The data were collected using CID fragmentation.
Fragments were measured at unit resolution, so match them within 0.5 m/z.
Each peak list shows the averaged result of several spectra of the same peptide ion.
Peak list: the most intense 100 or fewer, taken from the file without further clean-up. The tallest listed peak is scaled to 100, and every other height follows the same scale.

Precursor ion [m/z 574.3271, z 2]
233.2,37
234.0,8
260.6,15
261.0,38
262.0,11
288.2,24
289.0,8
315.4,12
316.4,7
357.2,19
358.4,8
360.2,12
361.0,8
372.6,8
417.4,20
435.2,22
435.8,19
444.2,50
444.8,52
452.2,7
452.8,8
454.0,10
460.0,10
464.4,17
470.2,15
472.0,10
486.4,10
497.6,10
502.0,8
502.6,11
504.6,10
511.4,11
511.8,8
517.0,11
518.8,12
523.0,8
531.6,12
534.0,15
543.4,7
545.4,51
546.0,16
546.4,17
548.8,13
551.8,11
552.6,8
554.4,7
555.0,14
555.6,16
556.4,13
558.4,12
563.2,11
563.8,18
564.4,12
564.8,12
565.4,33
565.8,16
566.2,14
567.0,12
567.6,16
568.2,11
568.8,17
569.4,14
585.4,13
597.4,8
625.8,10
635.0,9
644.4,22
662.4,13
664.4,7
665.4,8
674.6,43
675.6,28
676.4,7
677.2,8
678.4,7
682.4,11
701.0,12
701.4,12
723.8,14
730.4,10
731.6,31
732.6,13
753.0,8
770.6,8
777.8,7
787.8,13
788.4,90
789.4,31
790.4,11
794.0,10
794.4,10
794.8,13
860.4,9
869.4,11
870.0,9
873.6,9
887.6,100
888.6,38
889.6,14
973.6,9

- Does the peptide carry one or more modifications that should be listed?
  No modifications to list.

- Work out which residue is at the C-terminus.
  R, arginine.

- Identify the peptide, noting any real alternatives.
  LFVGSVQELR - 0.99

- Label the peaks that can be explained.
  233.2 → a2
261.0 → b2
288.2 → y2
360.2 → b3
417.4 → y3 or b4
444.2 → y8²⁺
486.4 → b5-H2O
545.4 → y4
565.4 → prec-H2O²⁺
585.4 → b6-H2O
644.4 → y5
731.6 → y6 or b7
770.6 → y7-H2O
788.4 → y7
789.4 → y7 13C
860.4 → b8
887.6 → y8
888.6 → y8 13C
973.6 → b9

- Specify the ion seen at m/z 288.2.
  mz=288.2; ion=y2; description=the last 2 residues (LR), charge 1+

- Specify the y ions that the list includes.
  y2, y4, y5, y7 and y8.

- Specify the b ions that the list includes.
  b2, b3, b8 and b9.

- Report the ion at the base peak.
  m/z 887.6 corresponds to y8, i.e. the last 8 residues (VGSVQELR), charge 1+.